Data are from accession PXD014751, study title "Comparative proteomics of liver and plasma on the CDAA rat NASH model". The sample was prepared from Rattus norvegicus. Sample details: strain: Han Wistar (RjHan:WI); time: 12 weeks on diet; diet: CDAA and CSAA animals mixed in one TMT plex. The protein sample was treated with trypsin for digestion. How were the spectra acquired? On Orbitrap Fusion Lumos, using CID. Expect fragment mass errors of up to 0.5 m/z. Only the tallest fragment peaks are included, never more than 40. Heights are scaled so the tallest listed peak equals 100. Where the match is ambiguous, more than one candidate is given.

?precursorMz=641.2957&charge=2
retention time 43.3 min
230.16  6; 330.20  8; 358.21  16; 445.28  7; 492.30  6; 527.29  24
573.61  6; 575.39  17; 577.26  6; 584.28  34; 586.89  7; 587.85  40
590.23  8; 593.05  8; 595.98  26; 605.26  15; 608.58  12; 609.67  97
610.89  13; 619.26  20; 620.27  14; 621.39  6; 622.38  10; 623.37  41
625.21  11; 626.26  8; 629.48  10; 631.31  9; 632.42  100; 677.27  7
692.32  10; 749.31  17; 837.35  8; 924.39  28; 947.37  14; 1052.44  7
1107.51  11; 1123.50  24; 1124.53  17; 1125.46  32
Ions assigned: 330.20: a1, 358.21: b1, 445.28: b2, 577.26: a3, 590.23: y5, 605.26: b3, 632.42: p-H2O(2+), 677.27: y6, 692.32: b4, 749.31: b5, 837.35: y7, 924.39: y8, 947.37: b7, 1107.51: b8
Matches:
1) (+229.16)-QSC(+57.02)SGPTC(+57.02)R (99%)
PTMs: a TMT 6/10/11-plex tag on the N-terminus, carbamidomethylation on C3 and carbamidomethylation on C8 | Monoisotopic mass: 1280.5804 Da | Bonds covered: 7 of 8 | Protein: N-acetylglucosamine-6-sulfatase (Gns, Q32KJ5) | Observed mass: 1280.577 Da | Peptide ends: one end was not made by the enzyme | Order not shown by the fragments: P6-T7